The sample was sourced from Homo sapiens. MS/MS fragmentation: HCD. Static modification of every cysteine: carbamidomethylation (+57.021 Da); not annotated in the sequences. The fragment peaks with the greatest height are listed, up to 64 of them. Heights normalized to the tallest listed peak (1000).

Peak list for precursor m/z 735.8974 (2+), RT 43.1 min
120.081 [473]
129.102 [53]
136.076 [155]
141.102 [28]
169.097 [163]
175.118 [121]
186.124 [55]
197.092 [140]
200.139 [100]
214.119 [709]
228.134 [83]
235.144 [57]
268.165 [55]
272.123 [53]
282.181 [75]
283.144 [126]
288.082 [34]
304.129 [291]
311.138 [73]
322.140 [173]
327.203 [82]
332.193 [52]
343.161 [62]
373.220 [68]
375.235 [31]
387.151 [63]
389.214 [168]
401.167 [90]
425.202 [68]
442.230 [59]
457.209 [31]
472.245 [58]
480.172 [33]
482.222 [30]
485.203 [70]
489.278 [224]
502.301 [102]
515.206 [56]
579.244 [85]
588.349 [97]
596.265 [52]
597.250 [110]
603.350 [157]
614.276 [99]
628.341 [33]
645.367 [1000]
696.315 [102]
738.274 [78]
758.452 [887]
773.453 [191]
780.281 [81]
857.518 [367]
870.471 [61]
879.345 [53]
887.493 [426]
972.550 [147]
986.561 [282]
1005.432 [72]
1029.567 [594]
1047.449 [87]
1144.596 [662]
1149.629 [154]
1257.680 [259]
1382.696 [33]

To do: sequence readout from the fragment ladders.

The uncharged mass of the precursor at m/z 735.8974 (2+) is 1469.780 Da.

y series, read from the C-terminus, starting from water plus a proton (19.018):
y1 175.118: +156.100 = R
y3 375.235: +200.117 = a gap that fits L/I + S, or T + V (order open)
y4 489.278: +114.043 = N
y5 588.349: +99.071 = V
y6 645.367: +57.018 = G
y7 758.452: +113.085 = L/I
y8 857.518: +99.066 = V
y9 972.550: +115.032 = D
y10 1029.567: +57.017 = G
y11 1144.596: +115.029 = D
y12 1257.680: +113.084 = L/I
From the final y ion to the full peptide (MH+): 213.11 = a gap that fits G + R, or N + V (order open)

b ions read from the N-terminal end; the starting point is a proton (1.007):
b2 214.119: +213.112 = a gap that fits G + R, or N + V (order open)
b3 327.203: +113.084 = L/I
b4 442.230: +115.027 = D
b6 614.276: +172.046 = a gap that fits D + G (order open)

So far the sequence reads [213.112]LDGDVLGVN[200.117]R, with masses in place of the unread parts. Each L may be isoleucine.

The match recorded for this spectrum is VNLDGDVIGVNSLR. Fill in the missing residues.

213.112 Da is VN, whose residues add up to 213.111.
200.117 Da is SL, whose residues add up to 200.116.
The whole peptide comes to 1469.784 Da, against 1469.780 measured.

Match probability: 0.99
Interpreted peaks:
ion	m/z
y1	175.118
y3	375.235
y4	489.278
y5	588.349
y6	645.367
y7	758.452
y8	857.518
y9	972.550
y10	1029.567
y11	1144.596
y12	1257.680
b2	214.119
b3	327.203
b4	442.230
b6	614.276
y6-NH3	628.341
b2-NH3	197.092
b4-NH3	425.202
b5-NH3	482.222
b6-H2O	596.265
b6-NH3	597.250
b7-NH3	696.315
a2	186.124
internal NL-CO	200.139
internal NL	228.134
internal GDV	272.123
internal DGD	288.082
internal NLD	343.161
internal DGDV	387.151
internal LDGD	401.167